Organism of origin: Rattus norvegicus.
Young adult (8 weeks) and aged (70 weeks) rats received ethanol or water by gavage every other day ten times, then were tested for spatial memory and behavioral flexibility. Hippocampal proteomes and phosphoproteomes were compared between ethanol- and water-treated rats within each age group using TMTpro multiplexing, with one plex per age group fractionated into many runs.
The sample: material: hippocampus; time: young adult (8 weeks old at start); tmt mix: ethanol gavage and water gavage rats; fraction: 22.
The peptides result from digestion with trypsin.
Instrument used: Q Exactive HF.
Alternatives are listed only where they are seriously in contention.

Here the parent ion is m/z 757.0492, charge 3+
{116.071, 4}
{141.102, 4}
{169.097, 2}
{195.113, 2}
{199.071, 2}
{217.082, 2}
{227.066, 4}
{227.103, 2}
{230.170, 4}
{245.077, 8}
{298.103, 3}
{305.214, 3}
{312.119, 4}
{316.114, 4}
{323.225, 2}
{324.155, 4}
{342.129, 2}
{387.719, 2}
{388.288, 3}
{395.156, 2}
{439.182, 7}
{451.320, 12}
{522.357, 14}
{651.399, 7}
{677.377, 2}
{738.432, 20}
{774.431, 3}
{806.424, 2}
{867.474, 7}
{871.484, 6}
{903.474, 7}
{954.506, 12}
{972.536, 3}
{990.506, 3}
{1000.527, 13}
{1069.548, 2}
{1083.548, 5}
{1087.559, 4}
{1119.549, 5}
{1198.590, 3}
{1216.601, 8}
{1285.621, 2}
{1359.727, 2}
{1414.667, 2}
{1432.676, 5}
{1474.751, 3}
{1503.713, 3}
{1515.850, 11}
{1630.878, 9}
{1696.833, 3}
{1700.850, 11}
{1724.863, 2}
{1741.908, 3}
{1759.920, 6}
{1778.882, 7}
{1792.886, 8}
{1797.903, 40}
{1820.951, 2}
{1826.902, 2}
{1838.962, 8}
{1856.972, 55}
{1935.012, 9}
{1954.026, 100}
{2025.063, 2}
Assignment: EDAPPEDK[+304.2071]ESESEAK[+304.2071]
Match confidence: very high, 99%
Other candidates: none
Formula: C83[13C]14H155N19[15N]4O38
Precursor mass error: +0.1 ppm
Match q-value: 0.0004
Protein match: Phosphatidate cytidylyltransferase 2 (Cds2, Q91XU8)
Species: Rattus norvegicus
Measured neutral mass: 2268.126 Da
Order taken from the database: E1-D2
Fragment matches:
{116.071, 4} "?"
{141.102, 4} "int. AP-CO"
{169.097, 2} "int. AP"
{195.113, 2} "int. PP"
{199.071, 2} "?"
{217.082, 2} "a(2)"
{227.066, 4} "b(2)-H2O"
{227.103, 2} "int. PE"
{230.170, 4} "?"
{245.077, 8} "b(2)"
{298.103, 3} "b(3)-H2O"
{305.214, 3} "tag ion"
{312.119, 4} "?"
{316.114, 4} "b(3)"
{323.225, 2} "?"
{324.155, 4} "int. PPE"
{342.129, 2} "int. PED"
{387.719, 2} "?"
{388.288, 3} "?"
{395.156, 2} "b(4)-H2O"
{439.182, 7} "int. PPED"
{451.320, 12} "y(1)"
{522.357, 14} "y(2)"
{651.399, 7} "y(3)"
{677.377, 2} "int. EDK[+304.2071]"
{738.432, 20} "y(4)"
{774.431, 3} "int. PEDK[+304.2071]"
{806.424, 2} "int. EDK[+304.2071]E"
{867.474, 7} "y(5)"
{871.484, 6} "int. PPEDK[+304.2071]"
{903.474, 7} "int. PEDK[+304.2071]E"
{954.506, 12} "y(6)"
{972.536, 3} "?"
{990.506, 3} "int. PEDK[+304.2071]ES"
{1000.527, 13} "int. PPEDK[+304.2071]E"
{1069.548, 2} "?"
{1083.548, 5} "y(7)"
{1087.559, 4} "?"
{1119.549, 5} "?"
{1198.590, 3} "?"
{1216.601, 8} "?"
{1285.621, 2} "?"
{1359.727, 2} "?"
{1414.667, 2} "?"
{1432.676, 5} "?"
{1474.751, 3} "?"
{1503.713, 3} "?"
{1515.850, 11} "y(8)"
{1630.878, 9} "y(9)"
{1696.833, 3} "?"
{1700.850, 11} "?"
{1724.863, 2} "?"
{1741.908, 3} "y(10)-H2O"
{1759.920, 6} "y(10)"
{1778.882, 7} "?"
{1792.886, 8} "?"
{1797.903, 40} "?"
{1820.951, 2} "?"
{1826.902, 2} "?"
{1838.962, 8} "y(11)-H2O"
{1856.972, 55} "y(11)"
{1935.012, 9} "?"
{1954.026, 100} "y(12)"
{2025.063, 2} "y(13)"